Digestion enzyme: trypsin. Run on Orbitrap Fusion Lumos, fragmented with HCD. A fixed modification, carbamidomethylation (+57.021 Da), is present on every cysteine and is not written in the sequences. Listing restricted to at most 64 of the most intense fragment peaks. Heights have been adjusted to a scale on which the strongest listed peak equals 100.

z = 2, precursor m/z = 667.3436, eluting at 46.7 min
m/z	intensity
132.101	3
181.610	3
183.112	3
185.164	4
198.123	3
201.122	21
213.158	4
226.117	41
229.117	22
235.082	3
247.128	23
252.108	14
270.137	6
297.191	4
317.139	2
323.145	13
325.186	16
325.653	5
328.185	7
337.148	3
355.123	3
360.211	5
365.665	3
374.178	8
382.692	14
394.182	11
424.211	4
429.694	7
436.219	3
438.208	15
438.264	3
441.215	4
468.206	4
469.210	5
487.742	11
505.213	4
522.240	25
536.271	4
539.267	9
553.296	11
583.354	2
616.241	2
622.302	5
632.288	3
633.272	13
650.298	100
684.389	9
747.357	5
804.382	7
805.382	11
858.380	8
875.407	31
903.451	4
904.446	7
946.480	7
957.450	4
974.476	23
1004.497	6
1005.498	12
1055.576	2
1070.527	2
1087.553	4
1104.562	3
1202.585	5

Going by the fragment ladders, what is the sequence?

Neutral precursor mass: 1332.673 Da, from m/z 667.3436 at charge 2+.

In the y series, reading runs from the C-terminus and begins at water plus a proton (19.018):
y1 132.101: +113.083 = L/I
y2 247.128: +115.027 = D
y3 360.211: +113.083 = L/I
y(n) 684.389: +324.178 = an unread stretch
MH+ - last y ion: 649.29 = an unread stretch

b series, N-terminal residue first, counted from a proton (1.007):
b2 252.108: +251.101 = a gap (could be H + N, in either order)
b3 323.145: +71.037 = A
b4 394.182: +71.037 = A
b5 522.240: +128.058 = Q
b6 650.298: +128.058 = Q
b7 747.357: +97.059 = P
b8 875.407: +128.050 = Q
b9 974.476: +99.069 = V
b10 1087.553: +113.077 = L/I
b11 1202.585: +115.032 = D
Last b ion to MH+ minus water: 113.08 = L/I

The steps fix {251.101}AAQQPQVLDL, where a mass stands for residues that they leave open. Any L could be I.

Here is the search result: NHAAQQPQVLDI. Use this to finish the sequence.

251.101 Da is NH, whose residues add up to 251.102.
Its calculated mass is 1332.679 Da, and the precursor gives 1332.673.

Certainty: 99%
Labelled peaks:
mz,ion
132.101,y1
185.164,internal-VL-CO
198.123,internal-QP-CO
213.158,internal-VL
226.117,internal-QP
229.117,y2-H2O
235.082,b2-NH3
247.128,y2
252.108,b2
317.139,b6-NH3 2+
323.145,b3
325.186,internal-PQV
325.653,b6 2+
328.185,internal-VLD
360.211,y3
365.665,b7-NH3 2+
374.178,b7 2+
394.182,b4
429.694,b8-NH3 2+
438.208,b8 2+
487.742,b9 2+
505.213,b5-NH3
522.240,b5
553.296,internal-PQVLD
622.302,a6
632.288,b6-H2O
633.272,b6-NH3
650.298,b6
684.389,y6
747.357,b7
858.380,b8-NH3
875.407,b8
946.480,a9
957.450,b9-NH3
974.476,b9
1070.527,b10-NH3
1087.553,b10
1202.585,b11